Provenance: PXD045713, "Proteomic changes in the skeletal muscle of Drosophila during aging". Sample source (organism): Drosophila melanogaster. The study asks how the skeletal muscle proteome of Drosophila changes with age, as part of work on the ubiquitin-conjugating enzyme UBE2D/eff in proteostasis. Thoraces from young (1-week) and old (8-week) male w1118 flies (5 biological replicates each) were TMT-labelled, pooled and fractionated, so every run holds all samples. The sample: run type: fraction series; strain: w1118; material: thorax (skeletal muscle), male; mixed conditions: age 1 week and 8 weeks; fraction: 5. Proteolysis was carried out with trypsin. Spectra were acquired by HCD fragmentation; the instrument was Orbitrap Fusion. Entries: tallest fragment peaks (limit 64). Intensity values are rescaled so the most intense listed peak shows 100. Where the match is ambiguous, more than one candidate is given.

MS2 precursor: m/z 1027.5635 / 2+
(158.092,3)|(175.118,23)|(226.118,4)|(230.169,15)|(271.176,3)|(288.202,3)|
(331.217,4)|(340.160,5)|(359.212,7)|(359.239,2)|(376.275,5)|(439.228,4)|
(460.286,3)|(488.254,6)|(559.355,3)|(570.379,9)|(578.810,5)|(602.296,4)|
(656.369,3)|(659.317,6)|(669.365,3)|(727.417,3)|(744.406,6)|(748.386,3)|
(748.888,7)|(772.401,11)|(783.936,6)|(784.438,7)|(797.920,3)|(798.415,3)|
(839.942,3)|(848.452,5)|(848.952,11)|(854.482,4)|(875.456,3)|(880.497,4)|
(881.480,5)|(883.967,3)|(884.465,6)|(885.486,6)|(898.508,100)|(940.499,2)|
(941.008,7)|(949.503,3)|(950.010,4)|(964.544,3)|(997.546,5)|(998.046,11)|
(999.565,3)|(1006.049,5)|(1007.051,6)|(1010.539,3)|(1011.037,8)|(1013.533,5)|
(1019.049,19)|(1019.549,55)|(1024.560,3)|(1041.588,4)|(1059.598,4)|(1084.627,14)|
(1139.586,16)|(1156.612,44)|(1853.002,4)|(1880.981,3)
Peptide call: [TMT6plex]-EENGLIRDPQNVTALR
Chance of being right: 99%
Next best: none close
Molecular formula: C84[13C]4H149N26[15N]O29
Error: +0.3 ppm
Matched intensity: 67%
Backbone bonds with an ion: 13 of 15
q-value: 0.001
Precursor neutral mass: 2053.112 Da
Explained peaks: 158.09 is y1-NH3, 175.12 is y1, 226.12 is internal PQ, 230.17 is cleaved tag, 271.18 is y2-NH3, 288.20 is y2, 331.22 is a1, 340.16 is internal PQN, 359.21 is b1, 359.24 is y3, 439.23 is internal PQNV, 460.29 is y4, 488.25 is b2, 559.36 is y5, 578.81 is b8++, 602.30 is b3, 656.37 is y6-NH3, 659.32 is b4, 744.41 is a5, 748.39 is b11++, 772.40 is b5, 783.94 is y14++, 784.44 is y14++ M+1, 797.92 is b12++, 798.42 is b12++ M+1, 848.45 is b13++, 875.46 is b14-NH3++, 880.50 is y8-H2O, 881.48 is y8-NH3, 883.97 is b14++, 884.47 is b14++ M+1, 885.49 is b6, 898.51 is y8, 940.50 is b15++, 1013.53 is y9, 1019.05 is precursor-NH3++, 1024.56 is b7-NH3, 1041.59 is b7, 1139.59 is b8-NH3, 1156.61 is b8